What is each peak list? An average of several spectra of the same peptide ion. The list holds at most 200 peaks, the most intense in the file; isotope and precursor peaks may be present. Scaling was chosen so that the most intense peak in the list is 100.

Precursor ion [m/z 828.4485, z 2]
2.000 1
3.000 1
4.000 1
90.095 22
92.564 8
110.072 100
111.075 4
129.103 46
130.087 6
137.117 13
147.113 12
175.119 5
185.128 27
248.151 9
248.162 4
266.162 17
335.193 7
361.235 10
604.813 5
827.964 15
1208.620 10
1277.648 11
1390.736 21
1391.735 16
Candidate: HKLGLMREQDISTK
Match probability: 0.90
Mods: none; Calculated monoisotopic mass: 1654.8825 Da; Share of listed intensity explained: 75%; Bonds covered: 6 of 13; Species: Escherichia coli; Order not shown by the fragments: H1-K2, G4-D10
Peak labels: y1 = 147.113 | y2 = 248.162 | y3 = 335.193 | y11 = 1277.648 | y12 = 1390.736 | b2 = 266.162 | b10 = 1208.620 | b10²⁺ = 604.813 | y1-H2O = 129.103 | y1-NH3 = 130.087 | b2-H2O = 248.151 | b3-H2O = 361.235 | immonium H = 110.072 | immonium H+i = 111.075 | y12+i = 1391.735

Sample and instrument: The origin of the sample is Escherichia coli. MS/MS fragmentation: HCD.